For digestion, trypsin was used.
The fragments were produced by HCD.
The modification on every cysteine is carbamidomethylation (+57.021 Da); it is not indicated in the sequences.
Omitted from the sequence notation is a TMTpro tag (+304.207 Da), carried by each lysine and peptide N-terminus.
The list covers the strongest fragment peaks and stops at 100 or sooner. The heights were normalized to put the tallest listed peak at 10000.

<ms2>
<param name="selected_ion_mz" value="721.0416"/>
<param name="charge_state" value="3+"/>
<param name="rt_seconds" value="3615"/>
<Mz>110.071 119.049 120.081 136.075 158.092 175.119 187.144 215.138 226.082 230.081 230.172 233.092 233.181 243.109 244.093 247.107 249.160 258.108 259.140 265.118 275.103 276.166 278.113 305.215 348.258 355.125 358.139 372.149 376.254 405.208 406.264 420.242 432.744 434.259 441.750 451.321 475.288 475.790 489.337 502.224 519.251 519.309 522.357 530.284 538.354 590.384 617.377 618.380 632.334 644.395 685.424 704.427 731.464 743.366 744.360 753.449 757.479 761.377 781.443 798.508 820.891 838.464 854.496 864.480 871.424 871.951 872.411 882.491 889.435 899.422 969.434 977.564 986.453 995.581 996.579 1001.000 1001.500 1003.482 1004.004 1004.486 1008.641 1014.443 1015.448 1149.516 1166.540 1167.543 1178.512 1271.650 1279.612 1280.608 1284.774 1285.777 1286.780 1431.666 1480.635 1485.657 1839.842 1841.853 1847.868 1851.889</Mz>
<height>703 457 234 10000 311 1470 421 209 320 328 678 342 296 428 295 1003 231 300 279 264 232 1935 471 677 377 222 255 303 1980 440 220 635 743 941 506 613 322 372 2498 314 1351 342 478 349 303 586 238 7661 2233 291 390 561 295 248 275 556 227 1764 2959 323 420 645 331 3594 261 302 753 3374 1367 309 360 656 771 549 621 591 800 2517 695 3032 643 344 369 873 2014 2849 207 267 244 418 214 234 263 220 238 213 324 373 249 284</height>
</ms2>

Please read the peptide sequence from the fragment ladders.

At charge 3+, a precursor m/z of 721.0416 gives a neutral mass of 2160.103 Da.

y series | from C-terminus | start H2O + H+ (19.018):
y1 175.119: +156.101 = R
y2 276.166: +101.047 = T
y3 405.208: +129.042 = E
y4 519.251: +114.043 = N
y5 632.334: +113.083 = L/I
y6 761.377: +129.043 = E
y7 889.435: +128.058 = Q
y8 1003.482: +114.047 = N
y9 1166.540: +163.058 = Y
y10 1279.612: +113.072 = L/I
MH+ exceeds the last y ion by 881.50, corresponding to a gap, left open

b series, N-terminal residue first, counted from a proton (1.007):
b1 376.254: +375.247 = A with the terminal +304.21
b2 489.337: +113.083 = L/I
b3 618.380: +129.043 = E
b4 781.443: +163.063 = Y
b5 882.491: +101.048 = T
b6 995.581: +113.090 = L/I

Answer: the peptide is ALEYTIYNQELNETR, with calculated mass 2160.102 Da. These steps cannot tell L from I.

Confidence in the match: secure, 99%
Assignments: 136.075 (Imm-Y), 158.092 (y(1)-NH3), 175.119 (y(1)), 187.144 (TI-CO internal), 215.138 (TI internal), 226.082 (NE-H2O internal), 243.109 (NQ internal), 244.093 (NE internal), 247.107 (YT-H2O internal), 258.108 (QE internal), 259.140 (y(2)-NH3), 265.118 (YT internal), 276.166 (y(2)), 278.113 (YN internal), 305.215 (cleaved tag), 348.258 (a(1)), 372.149 (NQE internal), 376.254 (b(1)), 405.208 (y(3)), 489.337 (b(2)), 502.224 (y(4)-NH3), 519.251 (y(4)), 590.384 (a(3)), 618.380 (b(3)), 632.334 (y(5)), 743.366 (y(6)-H2O), 744.360 (y(6)-NH3), 753.449 (a(4)), 761.377 (y(6)), 781.443 (b(4)), 854.496 (a(5)), 864.480 (b(5)-H2O), 871.424 (y(7)-H2O), 872.411 (y(7)-NH3), 882.491 (b(5)), 889.435 (y(7)), 977.564 (b(6)-H2O), 986.453 (y(8)-NH3), 995.581 (b(6)), 996.579 (b(6) isotope), 1003.482 (y(8)), 1004.486 (y(8) isotope), 1149.516 (y(9)-NH3), 1166.540 (y(9)), 1167.543 (y(9) isotope), 1279.612 (y(10))